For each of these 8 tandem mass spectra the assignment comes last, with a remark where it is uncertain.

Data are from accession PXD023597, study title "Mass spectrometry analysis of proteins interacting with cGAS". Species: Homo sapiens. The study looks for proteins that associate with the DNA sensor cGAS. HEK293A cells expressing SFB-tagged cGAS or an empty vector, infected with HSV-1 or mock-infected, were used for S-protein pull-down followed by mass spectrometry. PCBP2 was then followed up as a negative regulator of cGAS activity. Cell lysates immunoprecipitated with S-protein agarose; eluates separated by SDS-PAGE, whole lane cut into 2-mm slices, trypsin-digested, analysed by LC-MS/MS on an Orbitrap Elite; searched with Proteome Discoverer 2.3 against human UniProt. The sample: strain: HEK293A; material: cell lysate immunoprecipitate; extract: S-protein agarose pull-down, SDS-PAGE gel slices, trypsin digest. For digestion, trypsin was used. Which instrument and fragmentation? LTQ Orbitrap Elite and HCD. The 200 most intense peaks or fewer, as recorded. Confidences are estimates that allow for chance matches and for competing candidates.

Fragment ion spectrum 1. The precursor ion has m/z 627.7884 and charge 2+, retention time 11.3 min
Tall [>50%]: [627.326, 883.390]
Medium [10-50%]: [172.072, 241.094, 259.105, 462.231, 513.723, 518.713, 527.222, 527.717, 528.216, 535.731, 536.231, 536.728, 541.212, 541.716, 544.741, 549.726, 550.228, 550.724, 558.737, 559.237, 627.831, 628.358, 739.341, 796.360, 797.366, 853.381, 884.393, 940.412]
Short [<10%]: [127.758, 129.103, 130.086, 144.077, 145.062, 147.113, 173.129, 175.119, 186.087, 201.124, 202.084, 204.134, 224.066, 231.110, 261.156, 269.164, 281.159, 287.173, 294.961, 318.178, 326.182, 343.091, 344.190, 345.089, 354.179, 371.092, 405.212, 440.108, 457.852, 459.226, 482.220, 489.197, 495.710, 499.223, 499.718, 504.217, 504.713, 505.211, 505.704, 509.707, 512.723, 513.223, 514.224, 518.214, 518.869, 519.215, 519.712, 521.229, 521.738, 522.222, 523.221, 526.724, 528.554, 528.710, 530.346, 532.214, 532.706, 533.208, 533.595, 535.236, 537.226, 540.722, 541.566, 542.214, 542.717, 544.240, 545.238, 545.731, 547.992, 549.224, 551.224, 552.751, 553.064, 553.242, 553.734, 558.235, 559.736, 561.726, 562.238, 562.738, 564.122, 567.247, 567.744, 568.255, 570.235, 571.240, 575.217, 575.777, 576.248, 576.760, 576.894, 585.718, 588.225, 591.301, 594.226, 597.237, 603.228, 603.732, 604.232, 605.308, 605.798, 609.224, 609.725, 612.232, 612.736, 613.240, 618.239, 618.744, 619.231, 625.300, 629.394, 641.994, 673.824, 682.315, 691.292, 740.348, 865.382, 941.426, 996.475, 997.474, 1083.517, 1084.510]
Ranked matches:
  (cam)-GGSISGGGYGSGGGK (confidence 0.65)
  something else (confidence 0.35)
Annotation: y1-H2O+ at 129.10; y1-NH3+ at 130.09; a2+ at 144.08; y1+ at 147.11; b2+ at 172.07; internal SGG at 202.08; y2+ at 204.13; a3+ at 231.11; b3-H2O+ at 241.09; b3+ at 259.11; y3+ at 261.16; y4+ at 318.18; b4-H2O+ at 354.18; y5+ at 405.21; b5+ at 459.23; y6+ at 462.23; y7+ at 625.30; y8+ at 682.32; y9+ at 739.34; y9+ M+1 at 740.35; y10+ at 796.36; y10+ M+1 at 797.37; y11-H2O+ at 865.38; y11+ at 883.39; y11+ M+1 at 884.39; y12+ at 996.48; y12+ M+1 at 997.47; y13+ at 1083.52

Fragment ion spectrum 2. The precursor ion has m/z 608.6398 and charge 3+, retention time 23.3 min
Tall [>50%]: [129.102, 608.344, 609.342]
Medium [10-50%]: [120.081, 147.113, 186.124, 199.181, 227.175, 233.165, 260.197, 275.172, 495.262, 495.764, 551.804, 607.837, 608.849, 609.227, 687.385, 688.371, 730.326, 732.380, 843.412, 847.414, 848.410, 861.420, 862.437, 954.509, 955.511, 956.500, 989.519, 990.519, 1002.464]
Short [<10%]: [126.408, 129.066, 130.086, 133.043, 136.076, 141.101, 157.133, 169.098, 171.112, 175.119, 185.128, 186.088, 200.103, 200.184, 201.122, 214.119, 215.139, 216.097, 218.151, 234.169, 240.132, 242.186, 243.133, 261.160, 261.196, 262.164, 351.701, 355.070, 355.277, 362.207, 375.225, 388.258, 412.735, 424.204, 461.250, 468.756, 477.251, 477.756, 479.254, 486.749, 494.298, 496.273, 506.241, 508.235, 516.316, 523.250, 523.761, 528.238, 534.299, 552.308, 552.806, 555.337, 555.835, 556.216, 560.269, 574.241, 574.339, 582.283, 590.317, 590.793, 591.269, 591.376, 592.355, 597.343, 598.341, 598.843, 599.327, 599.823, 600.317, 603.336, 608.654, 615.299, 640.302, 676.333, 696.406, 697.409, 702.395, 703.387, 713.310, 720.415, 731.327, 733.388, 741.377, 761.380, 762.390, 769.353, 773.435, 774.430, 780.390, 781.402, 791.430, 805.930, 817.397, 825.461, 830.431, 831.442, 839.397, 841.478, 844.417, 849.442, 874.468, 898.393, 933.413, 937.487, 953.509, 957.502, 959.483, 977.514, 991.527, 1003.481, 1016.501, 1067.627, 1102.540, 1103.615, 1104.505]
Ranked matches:
  EIVHIQAGQ(deam)C(cam)GNQIGAK (confidence 0.45)
  EIVHLQAGQ(deam)C(cam)GNQIGAK (confidence 0.40)
  something else (confidence 0.15)
Annotation (best match): y1-H2O+ at 129.10; y1-NH3+ at 130.09; C(cam) immonium at 133.04; y1+ at 147.11; y2-NH3+ at 201.12; a2+ at 215.14; y2+ at 218.15; b4++ at 240.13; b2+ at 243.13; y3+ at 275.17; b6-H2O++ at 351.70; y4+ at 388.26; y8++ at 424.20; b4-H2O+ at 461.25; b4+ at 479.25; y5+ at 516.32; b10-H2O++ at 560.27; b5-H2O+ at 574.34; b5+ at 592.36; y7+ at 687.39; b6-H2O+ at 702.40; b6-NH3+ at 703.39; b6+ at 720.42; b7-H2O+ at 773.44; b7+ at 791.43; b8-NH3+ at 831.44; b16++ at 839.40; y8+ at 847.41; y8+ M+1 at 848.41; b9-H2O+ at 959.48; b9+ at 977.51; y11+ at 1104.51

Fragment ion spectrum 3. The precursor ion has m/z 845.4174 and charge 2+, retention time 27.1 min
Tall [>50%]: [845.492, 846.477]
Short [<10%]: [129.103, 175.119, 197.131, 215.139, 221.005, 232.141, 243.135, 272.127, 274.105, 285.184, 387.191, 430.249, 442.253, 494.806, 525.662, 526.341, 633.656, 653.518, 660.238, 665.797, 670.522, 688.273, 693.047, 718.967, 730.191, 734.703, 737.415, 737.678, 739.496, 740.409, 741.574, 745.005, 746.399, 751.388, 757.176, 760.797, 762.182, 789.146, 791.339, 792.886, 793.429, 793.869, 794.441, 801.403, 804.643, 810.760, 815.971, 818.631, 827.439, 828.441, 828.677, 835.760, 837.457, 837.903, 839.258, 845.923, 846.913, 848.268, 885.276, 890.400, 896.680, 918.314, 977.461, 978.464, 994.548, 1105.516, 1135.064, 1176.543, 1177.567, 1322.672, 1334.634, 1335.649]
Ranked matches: unknown

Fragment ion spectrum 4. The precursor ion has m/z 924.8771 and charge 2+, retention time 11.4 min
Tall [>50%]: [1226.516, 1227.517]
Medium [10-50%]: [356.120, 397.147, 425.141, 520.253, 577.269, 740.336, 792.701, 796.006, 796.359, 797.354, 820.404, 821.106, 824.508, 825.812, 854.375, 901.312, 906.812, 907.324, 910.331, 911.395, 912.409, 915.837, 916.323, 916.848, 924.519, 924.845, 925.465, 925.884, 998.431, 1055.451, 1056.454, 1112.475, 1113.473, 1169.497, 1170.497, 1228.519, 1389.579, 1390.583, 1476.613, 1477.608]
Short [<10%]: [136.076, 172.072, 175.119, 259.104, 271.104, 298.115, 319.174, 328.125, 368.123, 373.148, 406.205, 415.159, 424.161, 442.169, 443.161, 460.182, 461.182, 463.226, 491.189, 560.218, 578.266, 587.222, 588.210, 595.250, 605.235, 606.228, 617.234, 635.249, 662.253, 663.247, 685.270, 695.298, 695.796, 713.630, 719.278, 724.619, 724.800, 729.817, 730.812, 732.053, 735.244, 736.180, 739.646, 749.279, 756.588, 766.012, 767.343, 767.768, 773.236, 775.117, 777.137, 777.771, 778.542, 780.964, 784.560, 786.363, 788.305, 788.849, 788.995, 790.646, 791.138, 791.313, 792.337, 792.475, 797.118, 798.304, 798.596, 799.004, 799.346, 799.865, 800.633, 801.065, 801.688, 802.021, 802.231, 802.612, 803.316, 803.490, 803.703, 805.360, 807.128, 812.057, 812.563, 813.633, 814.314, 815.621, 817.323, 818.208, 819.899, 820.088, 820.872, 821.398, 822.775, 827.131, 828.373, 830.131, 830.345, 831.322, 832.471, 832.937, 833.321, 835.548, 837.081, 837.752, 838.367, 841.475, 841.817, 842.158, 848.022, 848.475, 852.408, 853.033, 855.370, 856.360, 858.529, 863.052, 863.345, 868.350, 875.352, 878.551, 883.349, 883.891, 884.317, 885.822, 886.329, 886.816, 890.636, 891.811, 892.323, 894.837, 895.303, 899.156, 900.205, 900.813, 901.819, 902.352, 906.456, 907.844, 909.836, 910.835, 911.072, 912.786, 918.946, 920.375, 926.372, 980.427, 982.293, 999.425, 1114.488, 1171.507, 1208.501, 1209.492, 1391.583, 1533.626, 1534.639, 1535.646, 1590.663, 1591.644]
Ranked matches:
  (cam)-GGSGGSYGGGGSGGGYGGGSGSR (confidence 0.45)
  something else (confidence 0.55)
Annotation: Y immonium at 136.08; b2+ at 172.07; y1+ at 175.12; b3+ at 259.10; b4-H2O+ at 298.12; y3+ at 319.17; b5+ at 373.15; y4+ at 406.21; b6-H2O+ at 442.17; b6+ at 460.18; y5+ at 463.23; y6+ at 520.25; y7+ at 577.27; b7-H2O+ at 605.24; b8-H2O+ at 662.25; y17++ at 695.30; y17++ M+1 at 695.80; b9-H2O+ at 719.28; y8+ at 740.34; y21-H2O++ at 830.35; b11-H2O+ at 833.32; y10+ at 854.38; y11+ at 911.40; y12-H2O+ at 980.43; y12+ at 998.43; y13+ at 1055.45; y13+ M+1 at 1056.45; y14+ at 1112.48; y14+ M+1 at 1113.47; y15+ at 1169.50; y15+ M+1 at 1170.50; y15+ M+2 at 1171.51; y16-H2O+ at 1208.50; y16+ at 1226.52; y16+ M+1 at 1227.52; y16+ M+2 at 1228.52; y17+ at 1389.58; y17+ M+1 at 1390.58; y17+ M+2 at 1391.58; y18+ at 1476.61; y18+ M+1 at 1477.61; y19+ at 1533.63; y19+ M+1 at 1534.64; y19+ M+2 at 1535.65; y20+ at 1590.66

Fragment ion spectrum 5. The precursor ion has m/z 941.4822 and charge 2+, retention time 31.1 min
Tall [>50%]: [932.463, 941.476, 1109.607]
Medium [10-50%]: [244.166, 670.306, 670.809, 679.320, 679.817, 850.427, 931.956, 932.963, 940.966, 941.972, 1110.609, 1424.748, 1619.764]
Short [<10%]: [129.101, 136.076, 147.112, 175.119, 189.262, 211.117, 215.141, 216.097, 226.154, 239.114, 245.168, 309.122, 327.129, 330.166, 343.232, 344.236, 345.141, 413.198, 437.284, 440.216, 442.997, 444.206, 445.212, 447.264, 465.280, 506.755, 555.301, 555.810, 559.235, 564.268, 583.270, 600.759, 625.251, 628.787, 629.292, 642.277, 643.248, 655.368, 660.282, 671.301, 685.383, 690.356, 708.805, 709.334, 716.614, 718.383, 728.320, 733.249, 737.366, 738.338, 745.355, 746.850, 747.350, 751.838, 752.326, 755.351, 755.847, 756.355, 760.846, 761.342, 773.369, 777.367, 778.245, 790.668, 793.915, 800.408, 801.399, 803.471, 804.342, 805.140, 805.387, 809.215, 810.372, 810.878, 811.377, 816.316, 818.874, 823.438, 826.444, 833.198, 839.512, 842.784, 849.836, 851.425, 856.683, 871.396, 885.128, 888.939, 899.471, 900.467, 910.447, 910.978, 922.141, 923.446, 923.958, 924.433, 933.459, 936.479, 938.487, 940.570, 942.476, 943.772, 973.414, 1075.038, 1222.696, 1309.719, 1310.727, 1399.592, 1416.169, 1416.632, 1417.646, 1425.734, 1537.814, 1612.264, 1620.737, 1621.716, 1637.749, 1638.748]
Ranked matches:
  ETNLDSLPLVDTHSK(cam)R (confidence 0.65)
  ETNLDSLPLVDTH(cam)SKR (confidence 0.05)
  something else (confidence 0.30)
Annotation (best match): y1+ at 175.12; b3-H2O+ at 327.13; b3+ at 345.14; b4-H2O+ at 440.22; internal TNLD at 444.21; internal TNLD M+1 at 445.21; y3+ at 447.26; y9++ at 555.30; b6-H2O+ at 642.28; b6-NH3+ at 643.25; y11++ at 655.37; b6+ at 660.28; y5+ at 685.38; b7-H2O+ at 755.35; b7-H2O+ M+1 at 756.36; b7+ at 773.37; y6+ at 800.41; y14++ at 826.44; y7+ at 899.47; y7+ M+1 at 900.47; y9+ at 1109.61; y9+ M+1 at 1110.61; y10+ at 1222.70; y11+ at 1309.72; y11+ M+1 at 1310.73; y12+ at 1424.75; y13+ at 1537.81

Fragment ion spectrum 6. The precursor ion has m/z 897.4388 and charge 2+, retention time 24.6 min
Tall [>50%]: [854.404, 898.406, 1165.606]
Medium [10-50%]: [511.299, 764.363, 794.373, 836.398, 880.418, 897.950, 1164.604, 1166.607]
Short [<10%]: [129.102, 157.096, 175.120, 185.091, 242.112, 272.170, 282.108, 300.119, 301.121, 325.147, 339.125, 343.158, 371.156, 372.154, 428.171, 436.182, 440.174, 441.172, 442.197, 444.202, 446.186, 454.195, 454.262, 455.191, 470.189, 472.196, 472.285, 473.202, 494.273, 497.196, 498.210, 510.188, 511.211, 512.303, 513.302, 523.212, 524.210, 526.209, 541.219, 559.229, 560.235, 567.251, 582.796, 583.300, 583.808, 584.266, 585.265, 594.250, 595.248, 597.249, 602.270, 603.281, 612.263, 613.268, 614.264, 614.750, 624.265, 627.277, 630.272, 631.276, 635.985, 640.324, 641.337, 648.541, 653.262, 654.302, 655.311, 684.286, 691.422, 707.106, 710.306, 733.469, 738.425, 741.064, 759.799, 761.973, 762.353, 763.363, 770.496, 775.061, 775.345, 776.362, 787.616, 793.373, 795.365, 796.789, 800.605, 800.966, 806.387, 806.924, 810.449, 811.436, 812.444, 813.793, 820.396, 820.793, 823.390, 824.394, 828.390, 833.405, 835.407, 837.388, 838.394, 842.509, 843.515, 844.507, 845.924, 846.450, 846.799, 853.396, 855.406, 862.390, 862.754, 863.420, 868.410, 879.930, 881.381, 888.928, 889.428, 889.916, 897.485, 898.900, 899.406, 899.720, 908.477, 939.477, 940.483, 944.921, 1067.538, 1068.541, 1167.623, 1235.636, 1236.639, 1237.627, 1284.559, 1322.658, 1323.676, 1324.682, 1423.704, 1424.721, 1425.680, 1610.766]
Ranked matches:
  PSDATSAPGAEGLEPPAAR (confidence 0.99)
Bonds covered: 11 of 18
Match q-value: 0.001
Protein's organism: Homo sapiens
Specificity: one end was not made by the enzyme
Annotation: a2+ at 157.10; y1+ at 175.12; b2+ at 185.09; b3-H2O+ at 282.11; b3+ at 300.12; b3+ M+1 at 301.12; a4+ at 343.16; b4+ at 371.16; b5-H2O+ at 454.20; b5+ at 472.20; b5+ M+1 at 473.20; y5-NH3+ at 494.27; y5+ at 511.30; y5+ M+1 at 512.30; y5+ M+2 at 513.30; b6-H2O+ at 541.22; b6+ at 559.23; b6+ M+1 at 560.24; y12++ at 582.80; b7-H2O+ at 612.26; b7-H2O+ M+1 at 613.27; b7+ at 630.27; b7+ M+1 at 631.28; y8+ at 810.45; b10-H2O+ at 837.39; p-NH3++ at 888.93; p-NH3++ M+1 at 889.43; y9+ at 939.48; y9+ M+1 at 940.48; y11+ at 1067.54; y12+ at 1164.60; y13+ at 1235.64; y14+ at 1322.66; y15+ at 1423.70

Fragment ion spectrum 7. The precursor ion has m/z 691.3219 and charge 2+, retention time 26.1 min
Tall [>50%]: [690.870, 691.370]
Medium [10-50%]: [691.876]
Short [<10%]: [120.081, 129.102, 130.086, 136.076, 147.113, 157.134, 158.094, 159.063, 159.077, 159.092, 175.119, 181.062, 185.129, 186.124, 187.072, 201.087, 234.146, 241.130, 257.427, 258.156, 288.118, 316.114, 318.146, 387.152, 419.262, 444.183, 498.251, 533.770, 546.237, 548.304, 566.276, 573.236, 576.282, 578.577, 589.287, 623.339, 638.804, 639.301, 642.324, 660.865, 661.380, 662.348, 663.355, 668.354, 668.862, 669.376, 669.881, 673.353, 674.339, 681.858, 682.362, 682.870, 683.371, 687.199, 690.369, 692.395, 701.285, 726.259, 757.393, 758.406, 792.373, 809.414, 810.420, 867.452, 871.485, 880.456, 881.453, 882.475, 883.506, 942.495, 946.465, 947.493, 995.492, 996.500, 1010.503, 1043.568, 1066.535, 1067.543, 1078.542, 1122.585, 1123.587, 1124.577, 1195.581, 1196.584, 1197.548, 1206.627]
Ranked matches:
  DAEAWFNEK(cam)SK (confidence 0.75)
  something else (confidence 0.25)
Annotation: F immonium at 120.08; y1-H2O+ at 129.10; y1-NH3+ at 130.09; y1+ at 147.11; a2+ at 159.08; W immonium at 159.09; b2+ at 187.07; internal AE at 201.09; y2+ at 234.15; a3+ at 288.12; b3+ at 316.11; b4+ at 387.15; y3+ at 419.26; y7++ at 498.25; y8++ at 533.77; y4+ at 548.30; b5+ at 573.24; internal FNEK(cam) at 576.28; y9-H2O++ at 589.29; y5+ at 662.35; y5+ M+1 at 663.36; y6+ at 809.41; y6+ M+1 at 810.42; y7+ at 995.49; y7+ M+1 at 996.50; y8+ at 1066.54; y8+ M+1 at 1067.54; y9+ at 1195.58; y9+ M+1 at 1196.58

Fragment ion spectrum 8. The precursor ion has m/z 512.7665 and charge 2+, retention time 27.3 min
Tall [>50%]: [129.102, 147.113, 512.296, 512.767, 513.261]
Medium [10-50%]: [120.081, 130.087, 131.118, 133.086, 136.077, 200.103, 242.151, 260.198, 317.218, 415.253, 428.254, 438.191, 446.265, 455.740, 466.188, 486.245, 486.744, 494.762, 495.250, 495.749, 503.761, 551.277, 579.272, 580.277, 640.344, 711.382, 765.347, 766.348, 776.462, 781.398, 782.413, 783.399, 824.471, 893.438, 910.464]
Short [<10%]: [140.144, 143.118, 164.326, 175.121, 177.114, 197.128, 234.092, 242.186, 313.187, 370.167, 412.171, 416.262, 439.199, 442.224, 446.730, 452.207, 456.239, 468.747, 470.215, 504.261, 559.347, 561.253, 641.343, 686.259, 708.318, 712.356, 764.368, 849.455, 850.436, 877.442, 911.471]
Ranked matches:
  LQAEIEGLK + an aluminium ion in place of three protons (+23.958 Da) (site open) (confidence 0.90)
Protein's organism: Homo sapiens
Annotation: y1-H2O+ at 129.10; y1-NH3+ at 130.09; y1+ at 147.11; b2+ at 242.15; y2-H2O+ at 242.19; y2+ at 260.20; b3+ at 313.19; y3+ at 317.22; y4-H2O+ at 428.25; y4+ at 446.27; b4+ at 466.19; p-H2O++ at 503.76; p-H2O++ M+1 at 504.26; p++ at 512.77; a5+ at 551.28; y5+ at 559.35; b5-H2O+ at 561.25; b5+ at 579.27; b5+ M+1 at 580.28; b6+ at 708.32; y6+ at 712.36; b7+ at 765.35; b7+ M+1 at 766.35; y7+ at 783.40; y8-H2O+ at 893.44